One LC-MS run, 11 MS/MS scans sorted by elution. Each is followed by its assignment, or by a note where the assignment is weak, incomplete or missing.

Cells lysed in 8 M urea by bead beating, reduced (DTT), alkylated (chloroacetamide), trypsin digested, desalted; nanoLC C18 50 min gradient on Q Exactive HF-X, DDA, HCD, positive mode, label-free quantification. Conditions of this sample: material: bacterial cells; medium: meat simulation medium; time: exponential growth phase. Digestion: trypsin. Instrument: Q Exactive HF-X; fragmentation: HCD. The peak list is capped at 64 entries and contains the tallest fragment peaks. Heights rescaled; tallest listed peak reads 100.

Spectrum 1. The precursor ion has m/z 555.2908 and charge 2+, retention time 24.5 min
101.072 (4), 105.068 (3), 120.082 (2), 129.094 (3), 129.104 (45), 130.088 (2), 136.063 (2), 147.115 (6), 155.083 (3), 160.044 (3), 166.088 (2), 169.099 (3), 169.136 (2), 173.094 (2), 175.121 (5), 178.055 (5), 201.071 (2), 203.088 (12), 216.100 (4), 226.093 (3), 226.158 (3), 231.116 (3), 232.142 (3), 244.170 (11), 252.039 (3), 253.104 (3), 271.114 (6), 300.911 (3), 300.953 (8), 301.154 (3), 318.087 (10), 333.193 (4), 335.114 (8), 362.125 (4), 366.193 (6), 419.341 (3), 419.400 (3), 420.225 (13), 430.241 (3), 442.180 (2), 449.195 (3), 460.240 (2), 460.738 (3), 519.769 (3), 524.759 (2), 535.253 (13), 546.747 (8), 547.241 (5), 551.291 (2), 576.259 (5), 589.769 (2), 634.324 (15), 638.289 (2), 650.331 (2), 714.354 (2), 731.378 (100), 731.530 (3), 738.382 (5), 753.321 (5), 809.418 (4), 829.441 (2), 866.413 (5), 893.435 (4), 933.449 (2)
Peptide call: ATQAHEDLPK
Match confidence: probable, 90%
Intensity explained: 26%
Assignments: 129.104 y1-H2O | 244.170 y2 | 147.115 y1 | 753.321 b7 | 738.382 y6 | 866.413 b8 | 101.072 imm Q | 809.418 y7 | 460.738 y8-NH3++ | 519.769 y9++ | 155.083 b2-H2O | 226.158 y2-H2O | 301.154 b3 | 130.088 y1-NH3 | 460.240 y8-H2O++ | 638.289 b6 | 173.094 b2

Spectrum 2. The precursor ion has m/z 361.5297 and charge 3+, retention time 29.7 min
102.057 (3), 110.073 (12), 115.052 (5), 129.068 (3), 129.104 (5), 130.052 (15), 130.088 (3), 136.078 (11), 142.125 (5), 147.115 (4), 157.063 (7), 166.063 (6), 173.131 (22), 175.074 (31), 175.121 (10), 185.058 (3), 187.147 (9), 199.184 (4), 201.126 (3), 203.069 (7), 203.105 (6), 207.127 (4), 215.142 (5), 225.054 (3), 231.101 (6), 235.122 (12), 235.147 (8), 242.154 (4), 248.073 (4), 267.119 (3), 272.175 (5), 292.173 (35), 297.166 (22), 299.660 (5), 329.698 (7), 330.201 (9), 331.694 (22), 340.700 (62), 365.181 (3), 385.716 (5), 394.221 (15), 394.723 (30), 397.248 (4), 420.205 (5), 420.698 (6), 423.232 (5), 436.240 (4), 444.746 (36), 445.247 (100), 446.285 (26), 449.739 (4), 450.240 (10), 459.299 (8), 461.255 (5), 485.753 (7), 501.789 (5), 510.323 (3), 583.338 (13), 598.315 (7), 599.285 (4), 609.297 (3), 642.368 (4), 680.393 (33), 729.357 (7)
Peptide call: DSSIPHGTIR
Match confidence: probable, 90%
Intensity explained: 31%
Protein: Peptidase T (pepT, A0A2R8A0R2)
Assignments: 340.700 y6++ | 292.173 y5++ | 680.393 y6 | 175.074 a2 | 331.694 y6-H2O++ | 583.338 y5 | 110.073 imm H | 175.121 y1 | 203.069 b2 | 185.058 b2-H2O

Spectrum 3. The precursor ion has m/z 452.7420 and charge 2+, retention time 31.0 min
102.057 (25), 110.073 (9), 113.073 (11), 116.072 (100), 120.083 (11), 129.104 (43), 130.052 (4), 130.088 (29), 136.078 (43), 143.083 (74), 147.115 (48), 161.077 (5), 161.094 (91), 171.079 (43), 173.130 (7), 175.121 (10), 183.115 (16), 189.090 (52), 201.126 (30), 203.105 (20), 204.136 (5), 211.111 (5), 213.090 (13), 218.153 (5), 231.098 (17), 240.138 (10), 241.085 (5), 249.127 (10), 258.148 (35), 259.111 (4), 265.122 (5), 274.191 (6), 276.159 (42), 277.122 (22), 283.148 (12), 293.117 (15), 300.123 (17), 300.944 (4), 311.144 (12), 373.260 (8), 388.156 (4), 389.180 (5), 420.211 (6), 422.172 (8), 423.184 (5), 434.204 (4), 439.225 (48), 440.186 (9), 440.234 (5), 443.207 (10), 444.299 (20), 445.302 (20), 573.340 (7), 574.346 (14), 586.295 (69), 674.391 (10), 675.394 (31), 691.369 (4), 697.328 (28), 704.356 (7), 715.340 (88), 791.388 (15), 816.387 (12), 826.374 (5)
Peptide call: LSDEIEAK
Match confidence: favoured, 80%
Could also be: something unlisted, outside chance, 20%
Assignments: 147.115 y1 | 129.104 y1-H2O | 201.126 b2 | 130.088 y1-NH3 | 102.057 imm E | 183.115 b2-H2O | 791.388 y7 | 704.356 y6 | 173.130 a2 | 218.153 y2

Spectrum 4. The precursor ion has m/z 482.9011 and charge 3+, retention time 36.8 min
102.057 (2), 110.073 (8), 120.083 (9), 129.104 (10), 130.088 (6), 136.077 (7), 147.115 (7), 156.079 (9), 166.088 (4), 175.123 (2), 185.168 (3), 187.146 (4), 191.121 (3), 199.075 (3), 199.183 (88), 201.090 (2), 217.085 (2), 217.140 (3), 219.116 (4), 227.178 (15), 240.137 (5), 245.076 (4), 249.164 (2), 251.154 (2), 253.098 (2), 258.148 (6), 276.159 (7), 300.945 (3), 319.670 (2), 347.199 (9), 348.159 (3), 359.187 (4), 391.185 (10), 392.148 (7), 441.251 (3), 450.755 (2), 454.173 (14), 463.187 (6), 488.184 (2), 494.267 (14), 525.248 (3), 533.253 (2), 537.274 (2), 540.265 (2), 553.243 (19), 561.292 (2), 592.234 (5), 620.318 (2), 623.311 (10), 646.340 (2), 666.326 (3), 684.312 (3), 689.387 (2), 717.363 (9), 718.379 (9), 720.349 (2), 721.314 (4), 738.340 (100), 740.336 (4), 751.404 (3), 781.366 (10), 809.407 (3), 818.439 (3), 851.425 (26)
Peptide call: NSHDVIPM[Oxidation]ENFK
Match confidence: secure, 99%
Intensity explained: 25%
Assignments: 553.243 b5 | 454.173 b4 | 623.311 y10++ | 391.185 y6++ | 781.366 y6 | 129.104 y1-H2O | 120.083 imm F | 717.363 y6-CH4SO | 110.073 imm H | 147.115 y1 | 130.088 y1-NH3 | 359.187 y6-CH4SO++ | 525.248 a5 | 666.326 b6 | 684.312 y5 | 537.274 y4 | 102.057 imm E

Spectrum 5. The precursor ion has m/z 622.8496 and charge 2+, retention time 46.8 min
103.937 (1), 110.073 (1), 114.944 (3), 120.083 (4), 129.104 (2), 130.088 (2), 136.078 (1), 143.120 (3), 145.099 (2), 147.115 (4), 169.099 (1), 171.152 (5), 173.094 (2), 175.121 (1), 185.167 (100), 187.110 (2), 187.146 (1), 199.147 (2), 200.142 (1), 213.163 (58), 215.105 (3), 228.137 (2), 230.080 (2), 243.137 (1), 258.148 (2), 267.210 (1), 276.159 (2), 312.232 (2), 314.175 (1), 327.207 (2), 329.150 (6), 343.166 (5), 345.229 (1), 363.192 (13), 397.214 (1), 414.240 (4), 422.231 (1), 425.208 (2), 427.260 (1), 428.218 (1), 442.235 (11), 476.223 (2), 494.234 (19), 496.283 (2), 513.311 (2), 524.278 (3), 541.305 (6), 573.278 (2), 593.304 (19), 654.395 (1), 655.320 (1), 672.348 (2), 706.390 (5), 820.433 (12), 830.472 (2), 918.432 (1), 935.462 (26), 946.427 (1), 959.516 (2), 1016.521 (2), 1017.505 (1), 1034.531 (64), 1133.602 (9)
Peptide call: TAIEAQLEEIK
Match confidence: probable, 90%
Intensity explained: 3%
Assignments: 147.115 y1 | 173.094 b2 | 145.099 a2 | 130.088 y1-NH3 | 959.516 y8 | 830.472 y7 | 397.214 b4-H2O

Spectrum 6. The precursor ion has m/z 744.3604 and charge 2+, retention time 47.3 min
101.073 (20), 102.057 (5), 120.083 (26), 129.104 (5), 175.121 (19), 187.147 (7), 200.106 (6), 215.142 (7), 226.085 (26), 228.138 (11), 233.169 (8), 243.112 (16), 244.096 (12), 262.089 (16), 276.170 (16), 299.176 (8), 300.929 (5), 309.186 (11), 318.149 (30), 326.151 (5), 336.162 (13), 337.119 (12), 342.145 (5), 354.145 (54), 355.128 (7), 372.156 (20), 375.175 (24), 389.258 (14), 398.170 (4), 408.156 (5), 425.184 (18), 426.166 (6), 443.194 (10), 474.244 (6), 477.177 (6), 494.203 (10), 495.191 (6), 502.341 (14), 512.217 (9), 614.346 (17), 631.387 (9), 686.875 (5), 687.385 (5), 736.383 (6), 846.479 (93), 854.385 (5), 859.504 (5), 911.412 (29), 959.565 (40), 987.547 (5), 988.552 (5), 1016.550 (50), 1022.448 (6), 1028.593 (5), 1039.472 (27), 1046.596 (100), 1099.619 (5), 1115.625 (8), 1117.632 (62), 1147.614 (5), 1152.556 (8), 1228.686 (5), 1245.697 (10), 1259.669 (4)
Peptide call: STFIQGSWNYER
Match confidence: probable, 90%
Intensity explained: 18%
Assignments: 318.149 b3-H2O | 911.412 y7 | 1039.472 y8 | 120.083 imm F | 101.073 imm Q | 175.121 y1 | 336.162 b3 | 1152.556 y9 | 1022.448 y8-NH3 | 854.385 y6 | 102.057 imm E

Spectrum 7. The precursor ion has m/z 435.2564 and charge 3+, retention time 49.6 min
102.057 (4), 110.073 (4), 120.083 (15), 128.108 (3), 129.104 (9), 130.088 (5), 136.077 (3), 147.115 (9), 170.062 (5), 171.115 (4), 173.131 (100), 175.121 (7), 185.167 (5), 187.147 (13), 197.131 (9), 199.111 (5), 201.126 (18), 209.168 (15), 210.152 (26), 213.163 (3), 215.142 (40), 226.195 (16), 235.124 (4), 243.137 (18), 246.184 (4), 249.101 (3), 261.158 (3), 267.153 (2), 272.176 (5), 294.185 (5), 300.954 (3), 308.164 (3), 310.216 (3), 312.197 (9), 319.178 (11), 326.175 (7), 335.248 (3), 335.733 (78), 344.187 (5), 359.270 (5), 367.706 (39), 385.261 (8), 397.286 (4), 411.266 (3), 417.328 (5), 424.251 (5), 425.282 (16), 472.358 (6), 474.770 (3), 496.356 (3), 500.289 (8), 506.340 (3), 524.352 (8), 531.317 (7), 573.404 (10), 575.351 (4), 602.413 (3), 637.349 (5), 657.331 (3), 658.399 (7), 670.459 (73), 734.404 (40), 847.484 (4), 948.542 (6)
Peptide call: IEITLPHDIPR
Match confidence: secure, 99%
Intensity explained: 34%
Assignments: 734.404 y6 | 215.142 a2 | 367.706 y6++ | 243.137 b2 | 425.282 int. ITLP | 319.178 y5++ | 312.197 int. TLP | 500.289 y4 | 385.261 y3 | 326.175 int. DIP | 531.317 y9++ | 175.121 y1 | 948.542 y8 | 344.187 int. EIT | 637.349 y5 | 272.176 y2 | 424.251 y7++ | 294.185 int. TLP-H2O | 847.484 y7 | 102.057 imm E | 110.073 imm H | 474.770 y8++

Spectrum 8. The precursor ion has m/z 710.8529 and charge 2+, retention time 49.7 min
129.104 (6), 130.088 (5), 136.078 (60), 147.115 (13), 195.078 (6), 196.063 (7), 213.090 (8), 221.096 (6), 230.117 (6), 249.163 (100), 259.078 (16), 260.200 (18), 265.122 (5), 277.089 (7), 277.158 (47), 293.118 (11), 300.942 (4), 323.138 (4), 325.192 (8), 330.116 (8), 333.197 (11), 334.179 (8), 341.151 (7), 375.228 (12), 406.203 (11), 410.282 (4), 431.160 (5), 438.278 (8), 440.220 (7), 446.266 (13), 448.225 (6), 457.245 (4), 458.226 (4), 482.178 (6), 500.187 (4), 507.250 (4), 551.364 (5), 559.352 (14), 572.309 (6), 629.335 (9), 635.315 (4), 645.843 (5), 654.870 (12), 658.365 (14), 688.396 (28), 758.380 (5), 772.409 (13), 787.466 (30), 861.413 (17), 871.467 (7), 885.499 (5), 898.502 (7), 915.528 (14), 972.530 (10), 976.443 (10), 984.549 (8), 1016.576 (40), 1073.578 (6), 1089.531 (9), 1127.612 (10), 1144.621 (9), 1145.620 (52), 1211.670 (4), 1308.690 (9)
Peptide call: EM[Oxidation]ATSINPIDWK
Match confidence: secure, 99%
Intensity explained: 17%
Assignments: 259.078 b2-H2O | 658.365 y5 | 772.409 y6 | 147.115 y1 | 333.197 y2 | 972.530 y8 | 1144.621 y10 | 213.090 b2-CH4SO | 330.116 b3-H2O | 277.089 b2 | 129.104 y1-H2O | 1073.578 y9 | 448.225 y3 | 885.499 y7 | 130.088 y1-NH3
Probably co-isolated: LYETQVELADLK, charge 2, m/z 711.39; its peaks: 260.200 y2 | 277.158 b2 | 375.228 y3 | 406.203 b3 | 446.266 y4 | 507.250 b4 | 559.352 y5 | 635.315 b5 | 688.396 y6 | 787.466 y7 | 915.528 y8 | 1016.576 y9 | 1145.620 y10 | 1308.690 y11

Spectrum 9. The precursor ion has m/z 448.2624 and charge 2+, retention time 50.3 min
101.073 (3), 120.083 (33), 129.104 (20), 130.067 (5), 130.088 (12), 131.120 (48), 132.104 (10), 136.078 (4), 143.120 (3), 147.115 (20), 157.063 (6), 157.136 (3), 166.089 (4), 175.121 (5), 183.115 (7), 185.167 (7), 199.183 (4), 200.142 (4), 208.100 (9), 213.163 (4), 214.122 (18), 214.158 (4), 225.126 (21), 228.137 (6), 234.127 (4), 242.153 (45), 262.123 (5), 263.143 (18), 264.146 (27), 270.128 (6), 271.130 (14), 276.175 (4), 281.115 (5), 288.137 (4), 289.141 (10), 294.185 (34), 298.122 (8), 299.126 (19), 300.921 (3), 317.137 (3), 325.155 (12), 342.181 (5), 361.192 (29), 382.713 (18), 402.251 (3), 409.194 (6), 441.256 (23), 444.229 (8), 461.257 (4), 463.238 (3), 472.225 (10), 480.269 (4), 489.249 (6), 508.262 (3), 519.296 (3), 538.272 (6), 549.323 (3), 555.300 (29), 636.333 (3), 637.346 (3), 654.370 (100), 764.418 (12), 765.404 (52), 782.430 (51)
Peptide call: IQVNFFK
Match confidence: secure, 99%
Intensity explained: 63%
Assignments: 654.370 y5 | 765.404 y6-NH3 | 782.430 y6 | 242.153 b2 | 294.185 y2 | 120.083 imm F | 361.192 int. VNF | 555.300 y4 | 441.256 y3 | 225.126 b2-NH3 | 147.115 y1 | 129.104 y1-H2O | 214.122 int. VN | 130.088 y1-NH3 | 489.249 int. QVNF | 409.194 int. NFF | 538.272 y4-NH3 | 228.137 int. QV | 262.123 int. NF | 342.181 int. QVN | 276.175 y2-H2O | 200.142 int. QV-CO | 234.127 int. NF-CO | 214.158 a2 | 637.346 y5-NH3 | 508.262 int. VNFF | 101.073 imm Q

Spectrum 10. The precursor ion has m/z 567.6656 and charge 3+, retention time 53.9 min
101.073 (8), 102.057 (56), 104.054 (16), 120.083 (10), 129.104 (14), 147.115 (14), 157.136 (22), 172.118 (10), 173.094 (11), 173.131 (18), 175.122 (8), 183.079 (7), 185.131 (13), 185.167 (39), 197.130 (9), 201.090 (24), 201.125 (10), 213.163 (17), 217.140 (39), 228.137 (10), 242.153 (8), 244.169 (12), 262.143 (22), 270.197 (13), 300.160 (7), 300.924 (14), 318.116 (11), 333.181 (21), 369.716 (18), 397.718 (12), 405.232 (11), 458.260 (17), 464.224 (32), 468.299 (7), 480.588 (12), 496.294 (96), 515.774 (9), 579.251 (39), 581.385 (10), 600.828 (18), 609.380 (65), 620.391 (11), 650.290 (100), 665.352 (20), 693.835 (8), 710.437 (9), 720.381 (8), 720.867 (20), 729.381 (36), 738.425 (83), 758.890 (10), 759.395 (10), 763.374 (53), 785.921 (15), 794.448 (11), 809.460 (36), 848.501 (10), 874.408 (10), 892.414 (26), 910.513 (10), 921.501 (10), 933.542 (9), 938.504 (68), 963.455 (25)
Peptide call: IVEQGNVLDIFTKPK
Match confidence: probable, 90%
Intensity explained: 14%
Protein: Methionine ABC transporter ATP-binding protein (CKN69_05625, A0A2R8A2X3)
Assignments: 102.057 imm E | 185.167 a2 | 213.163 b2 | 147.115 y1 | 129.104 y1-H2O | 244.169 y2 | 620.391 y5 | 794.448 y14++ | 120.083 imm F | 848.501 y7 | 101.073 imm Q
Probably co-isolated: RIPEIEAEIADMADK, charge 3, m/z 567.63; its peaks: 262.143 y2 | 270.197 b2 | 333.181 y3 | 464.224 y4 | 496.294 b4 | 579.251 y5 | 609.380 b5 | 650.290 y6 | 738.425 b6 | 763.374 y7 | 809.460 b7 | 892.414 y8 | 938.504 b8 | 963.455 y9

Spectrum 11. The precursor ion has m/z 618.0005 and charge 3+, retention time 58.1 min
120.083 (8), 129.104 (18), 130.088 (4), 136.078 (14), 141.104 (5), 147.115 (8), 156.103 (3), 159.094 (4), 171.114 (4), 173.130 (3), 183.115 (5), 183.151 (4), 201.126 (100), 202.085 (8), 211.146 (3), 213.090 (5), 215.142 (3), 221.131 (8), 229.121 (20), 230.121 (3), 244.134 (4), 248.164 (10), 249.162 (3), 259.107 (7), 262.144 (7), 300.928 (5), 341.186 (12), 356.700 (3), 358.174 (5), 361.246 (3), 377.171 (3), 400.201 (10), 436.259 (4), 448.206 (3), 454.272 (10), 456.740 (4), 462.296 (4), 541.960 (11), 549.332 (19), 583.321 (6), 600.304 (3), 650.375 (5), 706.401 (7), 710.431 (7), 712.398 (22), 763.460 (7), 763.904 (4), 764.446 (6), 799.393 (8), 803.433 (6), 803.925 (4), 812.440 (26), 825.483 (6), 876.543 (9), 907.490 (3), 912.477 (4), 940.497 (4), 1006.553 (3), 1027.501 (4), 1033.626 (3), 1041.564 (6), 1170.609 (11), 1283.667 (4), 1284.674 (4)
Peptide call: DLPDKIETDLYSTLTK
Match confidence: secure, 99%
Intensity explained: 70%
Assignments: 201.126 a2 | 812.440 y14++ | 712.398 y6 | 229.121 b2 | 549.332 y5 | 129.104 y1-H2O | 136.078 imm Y | 341.186 int. PDK | 541.960 y14+++ | 1170.609 y10 | 454.272 int. LPDK | 248.164 y2 | 147.115 y1 | 706.401 y12++ | 803.433 y14-H2O++ | 1041.564 y9 | 825.483 y7 | 213.090 int. PD | 130.088 y1-NH3 | 912.477 b8 | 244.134 int. DK | 1027.501 b9 | 940.497 y8 | 1284.674 y11 isotope | 803.925 y14-NH3++ | 1283.667 y11 | 462.296 y4 | 763.904 y13++ | 456.740 b8++ | 183.151 int. LP-CO | 211.146 int. LP | 215.142 int. TL | 361.246 y3 | 356.700 y6++